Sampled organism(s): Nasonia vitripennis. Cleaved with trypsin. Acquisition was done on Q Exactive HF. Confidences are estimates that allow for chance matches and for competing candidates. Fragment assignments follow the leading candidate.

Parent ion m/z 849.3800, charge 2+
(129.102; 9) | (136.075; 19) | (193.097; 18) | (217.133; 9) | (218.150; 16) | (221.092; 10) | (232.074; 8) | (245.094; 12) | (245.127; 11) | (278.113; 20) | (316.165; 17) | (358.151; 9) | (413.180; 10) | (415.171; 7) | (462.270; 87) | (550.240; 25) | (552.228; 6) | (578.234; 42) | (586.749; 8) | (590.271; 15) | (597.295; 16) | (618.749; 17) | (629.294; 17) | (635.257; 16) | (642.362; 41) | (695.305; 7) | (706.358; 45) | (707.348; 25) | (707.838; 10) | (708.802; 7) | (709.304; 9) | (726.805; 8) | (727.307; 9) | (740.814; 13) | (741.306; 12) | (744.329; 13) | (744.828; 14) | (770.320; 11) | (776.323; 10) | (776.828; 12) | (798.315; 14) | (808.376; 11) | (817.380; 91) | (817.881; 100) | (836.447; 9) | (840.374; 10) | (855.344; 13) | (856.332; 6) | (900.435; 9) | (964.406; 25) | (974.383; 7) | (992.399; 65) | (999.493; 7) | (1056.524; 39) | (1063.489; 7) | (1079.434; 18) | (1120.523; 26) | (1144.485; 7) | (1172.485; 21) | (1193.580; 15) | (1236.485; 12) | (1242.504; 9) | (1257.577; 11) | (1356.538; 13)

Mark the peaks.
{"precursor-64^2 isotope": 817.881, "precursor-64^2": 817.380, "y4": 462.270, "b9": 992.399, "y6": 706.358, "b5": 578.234, "y6-64": 642.362, "y10-64": 1056.524, "y10": 1120.523, "a5": 550.240, "a9": 964.406, "b11-64": 1172.485, "b3": 278.113, "imm. Y": 136.075, "a2": 193.097, "internal PFA": 316.165, "b11^2": 618.749, "y11^2": 629.294, "y2": 218.150, "y11-64^2": 597.295, "b6": 635.257, "y11-64": 1193.580, "b7": 798.315, "b13^2": 740.814, "b8": 855.344, "b11": 1236.485, "internal PM[+15.9949]": 245.094, "b14^2 isotope": 776.828, "a7": 770.320, "y11": 1257.577, "internal PF": 245.127, "b14^2": 776.323, "precursor-18^2": 840.374, "b2": 221.092, "y1-18": 129.102, "internal GYH": 358.151, "y8": 900.435, "internal PF-28": 217.133, "b9-18": 974.383, "internal GYHG": 415.171}

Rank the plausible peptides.
GYGYHGYGHPM[+15.9949]PFAK (prob. 99%)

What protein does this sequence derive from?
Uncharacterized protein (100118531, A0A7M6UVR8), residues 187 to 201.